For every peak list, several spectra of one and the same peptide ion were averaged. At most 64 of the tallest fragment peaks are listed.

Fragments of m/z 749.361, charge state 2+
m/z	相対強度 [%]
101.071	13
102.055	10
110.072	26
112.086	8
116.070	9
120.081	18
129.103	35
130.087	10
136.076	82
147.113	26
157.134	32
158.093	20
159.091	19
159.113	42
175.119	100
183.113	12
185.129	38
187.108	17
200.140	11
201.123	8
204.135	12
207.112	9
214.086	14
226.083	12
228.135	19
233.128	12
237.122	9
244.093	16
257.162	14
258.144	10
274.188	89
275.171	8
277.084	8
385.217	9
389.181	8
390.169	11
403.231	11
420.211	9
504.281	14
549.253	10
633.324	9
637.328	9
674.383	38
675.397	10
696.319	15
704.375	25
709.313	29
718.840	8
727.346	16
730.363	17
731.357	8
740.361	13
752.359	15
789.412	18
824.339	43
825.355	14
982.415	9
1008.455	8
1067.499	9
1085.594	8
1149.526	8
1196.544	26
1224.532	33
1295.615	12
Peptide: SVGTQVDDGTLEVR + a sodium ion in place of a proton (+21.982 Da) (site open)
Confidence: confident
Could also be: none in contention
Protein match: Outer membrane lipoprotein DolP (dolP, P64596)
Location: 40-53
Identified fragments: 175.119 y1, 274.188 y2, 403.231 y3, 674.383 y6, 789.412 y7, 187.108 b2, 709.313 b7, 824.339 b8, 982.415 b10, 1224.532 b12, 158.093 y1-NH3, 257.162 y2-NH3, 385.217 y3-H2O, 1008.455 y9-NH3, 159.113 a2, 1196.544 a12, 740.361 prec-H2O++, 258.144 internal-VGT, 101.071 imm Q, 102.055 imm E, 112.086 imm R-NH3, 675.397 y6 isotope, 825.355 b8 isotope

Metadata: Sample source (organism): Escherichia coli. Fragmentation mode: HCD.